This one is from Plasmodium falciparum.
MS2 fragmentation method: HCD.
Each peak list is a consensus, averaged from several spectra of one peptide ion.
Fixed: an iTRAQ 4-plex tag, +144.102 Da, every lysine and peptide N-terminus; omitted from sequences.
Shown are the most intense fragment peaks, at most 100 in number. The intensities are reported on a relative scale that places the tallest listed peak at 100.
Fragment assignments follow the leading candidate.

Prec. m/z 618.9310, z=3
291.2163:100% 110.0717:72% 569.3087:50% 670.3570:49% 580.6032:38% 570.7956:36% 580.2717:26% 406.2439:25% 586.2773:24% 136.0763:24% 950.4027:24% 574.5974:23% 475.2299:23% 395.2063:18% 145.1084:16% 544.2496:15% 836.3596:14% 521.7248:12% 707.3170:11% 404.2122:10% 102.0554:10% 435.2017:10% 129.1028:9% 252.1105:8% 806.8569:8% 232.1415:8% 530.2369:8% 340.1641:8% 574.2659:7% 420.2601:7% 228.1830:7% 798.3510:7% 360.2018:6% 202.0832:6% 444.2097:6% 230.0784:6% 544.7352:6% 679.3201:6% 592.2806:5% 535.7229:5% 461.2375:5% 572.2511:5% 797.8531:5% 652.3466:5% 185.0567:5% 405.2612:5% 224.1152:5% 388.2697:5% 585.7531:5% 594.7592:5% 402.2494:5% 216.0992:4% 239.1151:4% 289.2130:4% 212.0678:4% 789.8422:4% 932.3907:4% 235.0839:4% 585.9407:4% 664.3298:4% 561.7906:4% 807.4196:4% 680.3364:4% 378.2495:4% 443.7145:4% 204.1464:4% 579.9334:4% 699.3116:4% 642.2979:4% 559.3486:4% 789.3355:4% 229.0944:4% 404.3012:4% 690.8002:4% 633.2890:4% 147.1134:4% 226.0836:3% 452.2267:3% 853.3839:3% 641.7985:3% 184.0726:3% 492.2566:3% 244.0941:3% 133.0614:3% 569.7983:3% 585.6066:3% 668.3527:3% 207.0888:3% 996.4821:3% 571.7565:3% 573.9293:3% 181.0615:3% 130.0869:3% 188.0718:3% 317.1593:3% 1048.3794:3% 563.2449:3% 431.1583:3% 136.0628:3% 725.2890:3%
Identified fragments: {"y_1": 291.22, "y_2": 406.24, "y_3": 569.31, "y_4": 670.36, "y_5": 807.42, "y_5 2+": 404.21, "y_6 2+": 461.24, "b_1": 232.14, "b_2": 360.20, "b_3": 475.23, "b_7": 1048.38, "y_4-H2O": 652.35, "y_5-H2O 2+": 395.21, "y_6-H2O 2+": 452.23, "y_9-H3PO4 2+": 641.80, "y_10-H3PO4 2+": 699.31, "b_4-H3PO4": 544.25, "b_5-H3PO4": 707.32, "b_6-H3PO4": 836.36, "b_7-H3PO4": 950.40, "b_9-H3PO4 2+": 594.76, "a_1": 204.15, "parent-H3PO4 3+": 586.28, "internal QD-CO": 216.10, "internal NH-CO": 224.12, "internal HT": 239.12, "internal QD": 244.09, "internal NH": 252.11, "imm. E": 102.06, "imm. H": 110.07, "imm. Y": 136.08, "whole tag": 145.11, "y_9-H3PO4 2+ iso1": 642.30}
Ranking:
1) SQDS(+79.97)YENHTYDK, firm
Calculated mass: 1853.7713 Da
Backbone bonds with an ion: 9 of 11